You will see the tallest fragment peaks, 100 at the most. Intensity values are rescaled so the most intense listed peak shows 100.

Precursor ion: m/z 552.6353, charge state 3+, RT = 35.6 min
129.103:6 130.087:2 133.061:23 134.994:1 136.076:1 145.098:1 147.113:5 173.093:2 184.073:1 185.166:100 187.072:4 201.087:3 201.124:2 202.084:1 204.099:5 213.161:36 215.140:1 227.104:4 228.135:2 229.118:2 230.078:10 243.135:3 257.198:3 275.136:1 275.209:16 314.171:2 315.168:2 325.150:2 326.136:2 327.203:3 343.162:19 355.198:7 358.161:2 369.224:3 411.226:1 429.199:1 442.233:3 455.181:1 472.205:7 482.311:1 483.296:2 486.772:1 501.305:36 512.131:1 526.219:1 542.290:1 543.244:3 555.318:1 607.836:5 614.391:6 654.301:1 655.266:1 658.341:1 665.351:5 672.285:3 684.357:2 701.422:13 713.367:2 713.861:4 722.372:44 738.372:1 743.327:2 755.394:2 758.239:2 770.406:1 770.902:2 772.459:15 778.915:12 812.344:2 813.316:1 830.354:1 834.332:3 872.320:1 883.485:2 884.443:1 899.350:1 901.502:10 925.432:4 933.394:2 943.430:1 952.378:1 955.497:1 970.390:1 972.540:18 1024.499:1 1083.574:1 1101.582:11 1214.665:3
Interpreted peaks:
m/z 129.10: y1-H2O+
m/z 130.09: y1-NH3+
m/z 147.11: y1+
m/z 173.09: internal EA-CO
m/z 185.17: a2+
m/z 201.09: internal EA
m/z 201.12: internal SL
m/z 202.08: internal ND-CO
m/z 213.16: b2+
m/z 215.14: internal LE-CO
m/z 227.10: internal PE
m/z 228.14: internal LN
m/z 229.12: internal DL
m/z 230.08: internal ND
m/z 243.14: internal LE
m/z 257.20: y2-H2O+
m/z 275.21: y2+
m/z 314.17: internal LEA
m/z 327.20: b3+
m/z 343.16: internal LND
m/z 355.20: internal PEK
m/z 358.16: internal DLE
m/z 429.20: internal DLEA
m/z 442.23: b4+
m/z 472.21: internal NDLE
m/z 483.30: y4-H2O+
m/z 486.77: y9++
m/z 501.31: y4+
m/z 542.29: y10-H2O++
m/z 555.32: b5+
m/z 607.84: y11++
m/z 614.39: y5+
m/z 665.35: y12++
m/z 684.36: b6+
m/z 701.42: y6+
m/z 713.37: y13-H2O++
m/z 713.86: y13-NH3++
m/z 722.37: y13++
m/z 738.37: b7-NH3+
m/z 755.39: b7+
m/z 770.41: y14-NH3++
m/z 770.90: y14-NH3++ isotope
m/z 772.46: y7+
m/z 778.92: y14++
m/z 883.49: y8-H2O+
m/z 884.44: b8+
m/z 901.50: y8+
m/z 972.54: y9+
m/z 1024.50: b10-H2O+
m/z 1083.57: y10-H2O+
m/z 1101.58: y10+
m/z 1214.67: y11+
Putative peptide: VLNDLEAEASLPEKK
Confidence: 0.99
Modified residues: none
Chemical formula: C72H122N18O26
Cleavages seen: 13 of 14
Source protein: Nucleolar protein 16 (NOP16, Q9Y3C1)
Protein's organism: Homo sapiens
Measured neutral mass: 1654.884 Da

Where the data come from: The sample comes from Homo sapiens. The data were collected using HCD fragmentation.